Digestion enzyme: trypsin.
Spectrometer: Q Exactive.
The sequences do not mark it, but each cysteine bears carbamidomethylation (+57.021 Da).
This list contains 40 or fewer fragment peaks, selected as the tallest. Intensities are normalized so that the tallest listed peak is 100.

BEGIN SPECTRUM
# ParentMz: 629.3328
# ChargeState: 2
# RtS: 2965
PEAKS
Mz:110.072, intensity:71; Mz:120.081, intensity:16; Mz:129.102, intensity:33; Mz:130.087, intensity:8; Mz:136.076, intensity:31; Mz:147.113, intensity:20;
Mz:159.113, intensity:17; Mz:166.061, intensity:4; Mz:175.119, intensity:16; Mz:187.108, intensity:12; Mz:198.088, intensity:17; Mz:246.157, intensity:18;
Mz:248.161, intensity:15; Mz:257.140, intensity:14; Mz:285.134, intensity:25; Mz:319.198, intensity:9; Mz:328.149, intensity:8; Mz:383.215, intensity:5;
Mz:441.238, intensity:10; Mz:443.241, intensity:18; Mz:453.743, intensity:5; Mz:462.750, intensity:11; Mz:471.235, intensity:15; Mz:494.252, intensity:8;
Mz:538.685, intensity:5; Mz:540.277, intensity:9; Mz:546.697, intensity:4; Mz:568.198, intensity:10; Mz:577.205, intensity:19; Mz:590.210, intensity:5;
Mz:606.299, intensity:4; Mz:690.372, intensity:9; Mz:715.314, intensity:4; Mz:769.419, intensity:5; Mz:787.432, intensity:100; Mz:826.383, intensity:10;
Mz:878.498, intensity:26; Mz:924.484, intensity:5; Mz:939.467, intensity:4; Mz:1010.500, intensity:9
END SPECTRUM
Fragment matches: y1 +K at 147.113, y2 +T at 248.161, y3 +A at 319.198, y7 at 690.372, y8 +P at 787.432, y9 +H at 924.484, y9(2+) at 462.750, b2 +SV at 187.108, b4 +FH at 471.235, b8 at 826.383, b9 +L at 939.467, b10 +A at 1010.500, y1-18 at 129.102, y1-17 at 130.087, y8-18 at 769.419, y9-18(2+) at 453.743, a2 at 159.113, a4 at 443.241, int(FH-28) at 257.140, int(FH) at 285.134, int(PGSNLA) at 540.277, H immonium at 110.072, F immonium at 120.081
What it could be:
1) SVFHPGSNLATK - confident, 99%
Bond coverage: 8 of 11
Stretches of unproven order: S1-V2, G6-N8